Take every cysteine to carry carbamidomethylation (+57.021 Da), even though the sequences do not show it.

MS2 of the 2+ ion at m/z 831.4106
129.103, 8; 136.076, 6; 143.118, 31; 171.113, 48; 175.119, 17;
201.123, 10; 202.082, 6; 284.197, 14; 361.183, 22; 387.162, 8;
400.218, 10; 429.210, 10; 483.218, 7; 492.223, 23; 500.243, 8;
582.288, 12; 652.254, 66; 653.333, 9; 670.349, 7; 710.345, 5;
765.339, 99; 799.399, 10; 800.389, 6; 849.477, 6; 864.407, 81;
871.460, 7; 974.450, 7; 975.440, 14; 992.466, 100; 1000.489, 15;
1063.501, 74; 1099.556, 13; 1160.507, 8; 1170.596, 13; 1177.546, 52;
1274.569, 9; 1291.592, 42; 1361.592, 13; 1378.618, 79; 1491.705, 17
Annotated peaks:
992.466: y8
765.339: y6
864.407: y7
1378.618: y12
1063.501: y9
652.254: y5
1177.546: y10
171.113: b2
1291.592: y11
143.118: a2
492.223: y4
361.183: y3
1491.705: y13
175.119: y1
975.440: y8-NH3
284.197: b3
1170.596: b11
1361.592: y12-NH3
582.288: b6-NH3
429.210: int LSNN
201.123: int LS
1274.569: y11-NH3
387.162: int SNNA
974.450: y8-H2O
670.349: b7
202.082: int SN
Leading candidate: AVLSNNAQVLCMGER - 99%
Modifications: only the fixed ones
Mass error: +2.5 ppm
Matched intensity: 88%
Cleavages seen: 12 of 14
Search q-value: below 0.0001
Precursor neutral mass: 1660.807 Da
Residues the ladder does not order: A1-V2, G13-E14

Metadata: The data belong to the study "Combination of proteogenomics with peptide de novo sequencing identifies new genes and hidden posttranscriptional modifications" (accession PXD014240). The analysed material came from Sordaria macrospora. The sample: strain: R19027 (wild type); genotype: wild type; genome: PRJNA391581; material: mycelium; time: 7 days; medium: BMM liquid medium; method: trypsin digestion, pH 8. enzyme=trypsin.